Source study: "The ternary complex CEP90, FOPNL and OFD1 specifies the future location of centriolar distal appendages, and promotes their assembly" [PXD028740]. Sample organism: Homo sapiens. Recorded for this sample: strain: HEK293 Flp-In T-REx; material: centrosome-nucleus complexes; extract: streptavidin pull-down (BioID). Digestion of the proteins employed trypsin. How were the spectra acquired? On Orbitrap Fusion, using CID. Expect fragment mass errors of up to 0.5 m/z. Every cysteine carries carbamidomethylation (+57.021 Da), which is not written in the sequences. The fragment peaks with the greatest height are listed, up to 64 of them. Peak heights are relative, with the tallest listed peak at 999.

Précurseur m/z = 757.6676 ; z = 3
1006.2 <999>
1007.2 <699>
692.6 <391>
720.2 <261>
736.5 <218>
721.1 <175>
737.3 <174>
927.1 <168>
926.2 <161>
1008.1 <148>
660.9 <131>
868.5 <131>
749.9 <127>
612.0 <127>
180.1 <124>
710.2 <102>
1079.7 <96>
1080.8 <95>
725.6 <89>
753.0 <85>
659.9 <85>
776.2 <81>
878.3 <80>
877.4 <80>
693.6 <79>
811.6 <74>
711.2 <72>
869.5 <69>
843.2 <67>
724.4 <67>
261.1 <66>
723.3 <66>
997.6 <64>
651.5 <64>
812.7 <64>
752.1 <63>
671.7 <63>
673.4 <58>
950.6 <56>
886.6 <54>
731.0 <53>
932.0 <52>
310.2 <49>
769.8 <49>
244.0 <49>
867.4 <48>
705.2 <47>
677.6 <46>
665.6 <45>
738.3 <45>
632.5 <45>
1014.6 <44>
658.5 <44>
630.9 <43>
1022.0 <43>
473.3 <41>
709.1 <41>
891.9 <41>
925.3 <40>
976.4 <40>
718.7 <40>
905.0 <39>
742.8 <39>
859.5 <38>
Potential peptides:
* LM(ox)CDNAMTYNRPDTVYYK (prob. 99%)
Chemical formula: C97H147N25O32S3
Calculated monoisotopic mass: 2269.9806 Da
Precursor error: +0.2 ppm
Bond coverage: 11 of 17
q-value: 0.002
Ion assignments: 310.2 -> y2 | 473.3 -> y3 | 673.4 -> y5 | 659.9 -> y10(2+) | 710.2 -> y11(2+) | 776.2 -> y12(2+) | 811.6 -> y13(2+) | 868.5 -> y14(2+) | 926.2 -> y15(2+) | 1006.2 -> y16(2+) | 1079.7 -> y17(2+) | 720.2 -> y17(3+) | 261.1 -> b2 | 867.4 -> y7-18